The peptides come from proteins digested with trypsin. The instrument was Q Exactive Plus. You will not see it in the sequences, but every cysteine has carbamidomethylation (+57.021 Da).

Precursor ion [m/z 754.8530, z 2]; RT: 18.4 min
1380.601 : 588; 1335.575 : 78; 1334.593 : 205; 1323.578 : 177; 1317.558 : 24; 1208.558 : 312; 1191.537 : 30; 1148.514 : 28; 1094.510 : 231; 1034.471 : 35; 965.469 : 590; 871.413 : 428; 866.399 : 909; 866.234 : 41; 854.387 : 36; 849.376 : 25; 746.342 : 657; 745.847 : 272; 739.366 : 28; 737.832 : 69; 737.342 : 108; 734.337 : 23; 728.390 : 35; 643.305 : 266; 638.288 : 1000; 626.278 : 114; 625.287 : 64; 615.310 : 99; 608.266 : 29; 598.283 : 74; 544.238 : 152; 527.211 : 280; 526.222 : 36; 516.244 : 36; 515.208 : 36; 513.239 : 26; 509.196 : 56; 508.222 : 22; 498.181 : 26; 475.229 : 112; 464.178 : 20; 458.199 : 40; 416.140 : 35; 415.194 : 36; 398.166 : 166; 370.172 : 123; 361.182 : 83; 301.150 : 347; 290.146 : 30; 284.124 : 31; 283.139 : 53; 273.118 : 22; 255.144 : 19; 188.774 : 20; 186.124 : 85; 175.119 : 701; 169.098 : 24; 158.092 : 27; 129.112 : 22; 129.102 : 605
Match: KGDNEVIDYNGER - 0.99
Modifications: none
Elemental formula: C62H97N19O25
Precursor mass error: +0.8 ppm
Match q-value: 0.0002
Interpreted peaks: 638.288 y5; 866.399 y7; 175.119 y1; 746.342 prec-NH3++; 965.469 y8; 1380.601 y12; 871.413 b8; 301.150 b3; 1208.558 y10; 527.211 b5-NH3; 745.847 prec-H2O++; 643.305 b6; 1094.510 y9; 1334.593 b12; 1323.578 y11; 398.166 b4-NH3; 544.238 b5; 626.278 b6-NH3; 475.229 y4; 615.310 a6; 186.124 b2; 361.182 y3; 625.287 b6-H2O; 283.139 b3-H2O; 458.199 y4-NH3; 526.222 b5-H2O; 516.244 a5; 854.387 b8-NH3; 415.194 b4; 416.140 int. GDNE; 1034.471 b9; 284.124 b3-NH3; 1191.537 y10-NH3; 739.366 b7-NH3; 1148.514 b10; 158.092 y1-NH3; 849.376 y7-NH3; 1317.558 b12-NH3; 169.098 b2-NH3; 129.112 imm. R; 464.178 int. YNGE